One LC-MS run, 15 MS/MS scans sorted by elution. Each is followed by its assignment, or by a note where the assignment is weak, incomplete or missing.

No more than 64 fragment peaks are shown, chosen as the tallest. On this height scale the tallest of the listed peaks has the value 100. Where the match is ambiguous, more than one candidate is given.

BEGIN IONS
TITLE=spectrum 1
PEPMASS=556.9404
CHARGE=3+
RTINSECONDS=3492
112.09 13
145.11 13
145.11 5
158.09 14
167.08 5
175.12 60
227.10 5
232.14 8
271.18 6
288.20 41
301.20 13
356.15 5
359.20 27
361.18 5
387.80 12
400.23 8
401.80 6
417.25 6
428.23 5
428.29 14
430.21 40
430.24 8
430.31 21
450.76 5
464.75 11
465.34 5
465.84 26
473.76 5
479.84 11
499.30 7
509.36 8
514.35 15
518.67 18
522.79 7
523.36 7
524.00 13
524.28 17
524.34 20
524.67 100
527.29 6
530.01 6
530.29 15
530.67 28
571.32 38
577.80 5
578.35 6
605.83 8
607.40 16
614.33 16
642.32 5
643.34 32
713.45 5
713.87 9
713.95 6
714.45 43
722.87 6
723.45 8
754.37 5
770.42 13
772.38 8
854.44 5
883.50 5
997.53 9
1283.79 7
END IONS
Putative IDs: unidentified
Neutral mass: 1667.799 Da

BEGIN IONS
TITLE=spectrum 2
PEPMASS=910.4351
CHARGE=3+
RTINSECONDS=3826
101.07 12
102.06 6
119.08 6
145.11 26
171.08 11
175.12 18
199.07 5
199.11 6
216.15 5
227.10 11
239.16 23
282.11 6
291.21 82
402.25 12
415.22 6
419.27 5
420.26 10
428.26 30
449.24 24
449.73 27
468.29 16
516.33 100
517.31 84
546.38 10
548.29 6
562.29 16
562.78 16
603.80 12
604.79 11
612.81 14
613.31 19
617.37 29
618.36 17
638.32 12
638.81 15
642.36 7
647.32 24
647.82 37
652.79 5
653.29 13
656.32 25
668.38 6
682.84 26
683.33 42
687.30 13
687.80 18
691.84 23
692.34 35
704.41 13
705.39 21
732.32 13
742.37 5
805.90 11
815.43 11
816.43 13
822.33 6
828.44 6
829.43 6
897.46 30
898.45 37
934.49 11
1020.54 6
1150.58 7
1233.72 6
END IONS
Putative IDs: unassigned
Neutral mass: 2728.283 Da

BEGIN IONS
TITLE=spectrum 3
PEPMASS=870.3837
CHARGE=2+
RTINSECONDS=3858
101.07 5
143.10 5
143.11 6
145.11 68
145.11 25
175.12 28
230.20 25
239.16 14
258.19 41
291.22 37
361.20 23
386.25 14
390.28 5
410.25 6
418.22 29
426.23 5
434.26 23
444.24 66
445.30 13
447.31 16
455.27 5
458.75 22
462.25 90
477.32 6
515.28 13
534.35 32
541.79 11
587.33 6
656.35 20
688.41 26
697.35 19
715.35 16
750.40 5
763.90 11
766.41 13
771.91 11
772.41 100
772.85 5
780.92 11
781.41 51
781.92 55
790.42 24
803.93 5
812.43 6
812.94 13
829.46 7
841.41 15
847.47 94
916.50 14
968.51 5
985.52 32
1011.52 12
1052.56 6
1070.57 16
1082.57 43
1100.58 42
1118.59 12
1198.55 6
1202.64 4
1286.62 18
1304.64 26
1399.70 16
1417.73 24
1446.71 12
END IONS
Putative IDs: no peptide assigned
Neutral mass: 1738.753 Da

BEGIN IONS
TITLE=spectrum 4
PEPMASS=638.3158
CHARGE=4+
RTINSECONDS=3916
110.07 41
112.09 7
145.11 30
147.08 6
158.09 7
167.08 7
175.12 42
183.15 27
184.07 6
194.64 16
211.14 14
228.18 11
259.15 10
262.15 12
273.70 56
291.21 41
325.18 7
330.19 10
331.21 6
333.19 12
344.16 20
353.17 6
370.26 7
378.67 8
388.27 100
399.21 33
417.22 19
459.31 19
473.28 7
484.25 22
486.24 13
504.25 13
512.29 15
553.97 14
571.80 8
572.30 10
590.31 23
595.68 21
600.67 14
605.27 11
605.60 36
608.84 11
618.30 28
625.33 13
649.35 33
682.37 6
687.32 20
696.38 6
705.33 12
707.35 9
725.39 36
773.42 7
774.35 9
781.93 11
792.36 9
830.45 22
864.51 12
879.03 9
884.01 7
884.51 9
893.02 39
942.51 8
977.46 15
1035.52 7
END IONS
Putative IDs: no peptide assigned
Neutral mass: 2549.234 Da

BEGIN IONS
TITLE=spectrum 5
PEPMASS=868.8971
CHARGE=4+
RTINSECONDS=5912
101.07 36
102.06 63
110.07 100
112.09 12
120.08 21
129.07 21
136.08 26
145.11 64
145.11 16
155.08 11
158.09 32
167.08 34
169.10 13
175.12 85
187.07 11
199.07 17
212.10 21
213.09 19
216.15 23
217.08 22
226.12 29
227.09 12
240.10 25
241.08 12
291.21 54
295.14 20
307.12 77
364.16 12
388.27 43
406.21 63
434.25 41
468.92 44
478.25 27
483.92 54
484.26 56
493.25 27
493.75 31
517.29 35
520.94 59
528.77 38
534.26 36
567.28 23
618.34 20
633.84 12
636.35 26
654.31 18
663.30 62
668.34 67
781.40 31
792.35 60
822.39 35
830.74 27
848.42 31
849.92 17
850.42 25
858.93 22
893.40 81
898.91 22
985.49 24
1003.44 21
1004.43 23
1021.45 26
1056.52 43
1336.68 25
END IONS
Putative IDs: none found
Neutral mass: 3471.559 Da

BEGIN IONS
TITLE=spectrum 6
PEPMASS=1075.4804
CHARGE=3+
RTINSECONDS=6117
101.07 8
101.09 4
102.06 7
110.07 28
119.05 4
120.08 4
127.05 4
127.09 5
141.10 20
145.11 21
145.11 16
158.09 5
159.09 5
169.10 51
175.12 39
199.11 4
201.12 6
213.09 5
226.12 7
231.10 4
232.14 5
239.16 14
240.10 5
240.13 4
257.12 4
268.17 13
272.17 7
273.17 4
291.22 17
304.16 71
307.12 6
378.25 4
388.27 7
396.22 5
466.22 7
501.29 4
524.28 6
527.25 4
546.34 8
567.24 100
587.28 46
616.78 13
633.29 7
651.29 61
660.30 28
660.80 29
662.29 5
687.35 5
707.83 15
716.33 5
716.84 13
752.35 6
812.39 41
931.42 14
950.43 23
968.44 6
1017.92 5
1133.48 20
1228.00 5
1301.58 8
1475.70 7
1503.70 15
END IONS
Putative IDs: no peptide assigned
Neutral mass: 3223.419 Da

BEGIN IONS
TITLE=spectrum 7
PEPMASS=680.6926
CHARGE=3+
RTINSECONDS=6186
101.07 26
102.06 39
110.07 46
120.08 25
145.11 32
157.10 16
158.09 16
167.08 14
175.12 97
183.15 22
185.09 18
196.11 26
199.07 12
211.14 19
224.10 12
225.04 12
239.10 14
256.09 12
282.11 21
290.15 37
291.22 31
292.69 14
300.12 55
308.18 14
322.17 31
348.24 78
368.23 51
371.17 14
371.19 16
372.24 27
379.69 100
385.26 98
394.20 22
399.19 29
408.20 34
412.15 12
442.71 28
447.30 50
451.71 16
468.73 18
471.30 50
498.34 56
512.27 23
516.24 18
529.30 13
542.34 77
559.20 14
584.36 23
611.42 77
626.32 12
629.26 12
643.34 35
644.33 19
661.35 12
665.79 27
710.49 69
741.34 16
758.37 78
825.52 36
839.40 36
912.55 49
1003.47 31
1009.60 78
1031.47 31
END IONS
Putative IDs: not identified
Neutral mass: 2039.056 Da

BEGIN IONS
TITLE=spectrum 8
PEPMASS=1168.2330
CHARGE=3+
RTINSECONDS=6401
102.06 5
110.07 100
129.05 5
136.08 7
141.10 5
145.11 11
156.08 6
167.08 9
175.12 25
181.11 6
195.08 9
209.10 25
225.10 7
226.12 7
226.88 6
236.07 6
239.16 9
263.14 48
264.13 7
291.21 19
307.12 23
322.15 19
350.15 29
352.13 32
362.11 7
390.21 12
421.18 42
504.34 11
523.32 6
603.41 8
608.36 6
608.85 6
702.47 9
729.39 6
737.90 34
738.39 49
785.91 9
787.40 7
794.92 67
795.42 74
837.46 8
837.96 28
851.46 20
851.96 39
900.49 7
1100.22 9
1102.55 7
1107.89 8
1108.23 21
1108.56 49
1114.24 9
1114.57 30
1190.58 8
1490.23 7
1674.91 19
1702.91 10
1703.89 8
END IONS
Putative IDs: unknown
Neutral mass: 3501.677 Da

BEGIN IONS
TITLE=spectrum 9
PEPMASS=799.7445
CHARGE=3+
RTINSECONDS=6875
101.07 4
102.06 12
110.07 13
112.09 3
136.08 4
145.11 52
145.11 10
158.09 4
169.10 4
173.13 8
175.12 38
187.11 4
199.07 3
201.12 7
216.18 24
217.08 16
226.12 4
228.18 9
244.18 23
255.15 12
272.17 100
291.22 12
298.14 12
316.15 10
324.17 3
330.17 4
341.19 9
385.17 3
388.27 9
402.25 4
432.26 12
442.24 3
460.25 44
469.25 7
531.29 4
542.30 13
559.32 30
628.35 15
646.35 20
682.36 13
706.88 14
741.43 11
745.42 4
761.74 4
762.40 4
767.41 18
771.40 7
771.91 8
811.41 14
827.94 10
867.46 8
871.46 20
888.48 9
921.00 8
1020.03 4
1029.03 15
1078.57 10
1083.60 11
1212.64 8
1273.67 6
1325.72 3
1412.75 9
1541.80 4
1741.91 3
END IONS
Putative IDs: unassigned
Neutral mass: 2396.212 Da

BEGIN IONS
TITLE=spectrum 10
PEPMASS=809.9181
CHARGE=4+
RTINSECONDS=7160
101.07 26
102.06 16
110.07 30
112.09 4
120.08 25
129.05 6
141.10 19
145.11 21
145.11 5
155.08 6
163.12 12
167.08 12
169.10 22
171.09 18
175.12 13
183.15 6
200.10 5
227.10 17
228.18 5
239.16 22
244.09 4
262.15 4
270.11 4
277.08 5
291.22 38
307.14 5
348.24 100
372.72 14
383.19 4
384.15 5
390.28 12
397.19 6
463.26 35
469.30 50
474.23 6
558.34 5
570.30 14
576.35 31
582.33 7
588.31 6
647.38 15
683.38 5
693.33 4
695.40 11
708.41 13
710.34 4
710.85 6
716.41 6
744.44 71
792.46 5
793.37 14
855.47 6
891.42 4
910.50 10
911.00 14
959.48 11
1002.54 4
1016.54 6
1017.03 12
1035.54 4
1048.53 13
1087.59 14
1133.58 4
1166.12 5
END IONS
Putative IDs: no peptide assigned
Neutral mass: 3235.643 Da

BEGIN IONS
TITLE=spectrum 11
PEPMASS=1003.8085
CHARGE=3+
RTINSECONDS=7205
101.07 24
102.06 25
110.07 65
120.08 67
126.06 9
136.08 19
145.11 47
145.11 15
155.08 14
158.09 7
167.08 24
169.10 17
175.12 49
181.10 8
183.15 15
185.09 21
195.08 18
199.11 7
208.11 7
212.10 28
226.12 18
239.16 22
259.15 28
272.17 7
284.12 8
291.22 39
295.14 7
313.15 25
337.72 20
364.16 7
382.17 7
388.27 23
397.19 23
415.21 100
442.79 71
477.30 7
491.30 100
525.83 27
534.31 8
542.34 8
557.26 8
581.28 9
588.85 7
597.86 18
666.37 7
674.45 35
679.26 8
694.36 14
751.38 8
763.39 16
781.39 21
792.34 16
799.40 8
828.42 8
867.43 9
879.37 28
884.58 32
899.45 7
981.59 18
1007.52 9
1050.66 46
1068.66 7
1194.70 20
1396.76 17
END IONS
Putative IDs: unassigned
Neutral mass: 3008.404 Da

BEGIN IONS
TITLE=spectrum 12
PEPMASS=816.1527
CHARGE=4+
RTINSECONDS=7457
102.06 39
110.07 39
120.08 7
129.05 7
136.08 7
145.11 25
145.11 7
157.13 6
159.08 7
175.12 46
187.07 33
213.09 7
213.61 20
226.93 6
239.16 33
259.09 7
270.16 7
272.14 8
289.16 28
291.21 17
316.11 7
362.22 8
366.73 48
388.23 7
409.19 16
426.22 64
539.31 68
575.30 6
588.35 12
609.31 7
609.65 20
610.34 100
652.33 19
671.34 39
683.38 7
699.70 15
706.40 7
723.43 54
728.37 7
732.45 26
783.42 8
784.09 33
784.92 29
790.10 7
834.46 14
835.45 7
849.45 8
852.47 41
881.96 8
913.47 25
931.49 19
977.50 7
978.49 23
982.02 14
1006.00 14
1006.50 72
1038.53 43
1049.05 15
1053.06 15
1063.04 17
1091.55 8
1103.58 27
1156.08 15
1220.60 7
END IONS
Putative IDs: not identified
Neutral mass: 3260.582 Da

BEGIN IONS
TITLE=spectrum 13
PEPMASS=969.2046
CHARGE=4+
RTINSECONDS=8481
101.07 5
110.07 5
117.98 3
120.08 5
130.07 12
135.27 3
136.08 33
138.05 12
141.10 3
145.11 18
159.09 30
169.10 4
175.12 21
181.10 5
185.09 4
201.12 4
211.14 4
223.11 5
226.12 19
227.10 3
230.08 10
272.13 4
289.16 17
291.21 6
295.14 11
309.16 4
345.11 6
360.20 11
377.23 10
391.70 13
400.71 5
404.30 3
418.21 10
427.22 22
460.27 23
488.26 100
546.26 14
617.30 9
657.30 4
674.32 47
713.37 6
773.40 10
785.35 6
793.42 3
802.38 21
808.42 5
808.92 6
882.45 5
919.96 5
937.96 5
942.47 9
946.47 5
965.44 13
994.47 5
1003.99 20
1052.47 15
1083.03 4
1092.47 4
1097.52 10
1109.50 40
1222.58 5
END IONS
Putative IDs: no peptide assigned
Neutral mass: 3872.789 Da

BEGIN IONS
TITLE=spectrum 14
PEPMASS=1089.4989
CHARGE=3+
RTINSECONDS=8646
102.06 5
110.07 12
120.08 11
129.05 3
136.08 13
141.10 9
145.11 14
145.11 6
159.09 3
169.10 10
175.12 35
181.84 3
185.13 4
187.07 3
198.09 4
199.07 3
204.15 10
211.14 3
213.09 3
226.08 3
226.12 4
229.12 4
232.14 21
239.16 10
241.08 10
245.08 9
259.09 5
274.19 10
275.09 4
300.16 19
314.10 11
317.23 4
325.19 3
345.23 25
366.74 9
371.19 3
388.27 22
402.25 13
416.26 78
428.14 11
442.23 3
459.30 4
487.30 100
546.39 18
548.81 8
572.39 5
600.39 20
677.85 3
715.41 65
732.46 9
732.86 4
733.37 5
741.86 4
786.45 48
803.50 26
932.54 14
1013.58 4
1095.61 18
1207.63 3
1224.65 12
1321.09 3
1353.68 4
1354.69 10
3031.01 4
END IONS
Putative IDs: none found
Neutral mass: 3265.475 Da

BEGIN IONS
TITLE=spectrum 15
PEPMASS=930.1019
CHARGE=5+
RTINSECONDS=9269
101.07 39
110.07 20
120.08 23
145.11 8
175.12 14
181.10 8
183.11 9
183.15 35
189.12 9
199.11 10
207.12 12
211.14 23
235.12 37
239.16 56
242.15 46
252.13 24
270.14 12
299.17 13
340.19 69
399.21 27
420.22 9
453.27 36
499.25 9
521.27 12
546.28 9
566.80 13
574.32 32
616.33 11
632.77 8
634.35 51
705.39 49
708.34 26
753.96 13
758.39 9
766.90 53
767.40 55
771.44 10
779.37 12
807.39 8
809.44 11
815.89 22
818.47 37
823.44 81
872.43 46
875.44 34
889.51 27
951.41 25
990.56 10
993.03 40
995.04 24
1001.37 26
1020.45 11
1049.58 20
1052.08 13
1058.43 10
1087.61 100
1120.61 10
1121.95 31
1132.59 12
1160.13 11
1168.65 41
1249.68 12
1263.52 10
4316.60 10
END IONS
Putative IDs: no confident match
Neutral mass: 4645.473 Da

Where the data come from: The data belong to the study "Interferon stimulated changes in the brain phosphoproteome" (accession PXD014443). Organism(s): Mus musculus. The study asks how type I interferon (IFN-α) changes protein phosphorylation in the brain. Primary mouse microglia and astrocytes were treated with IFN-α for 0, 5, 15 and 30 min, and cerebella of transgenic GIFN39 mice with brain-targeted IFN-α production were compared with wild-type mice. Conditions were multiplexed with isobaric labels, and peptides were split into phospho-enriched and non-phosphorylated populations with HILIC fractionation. The peptides result from digestion with trypsin. Instrument = Q Exactive.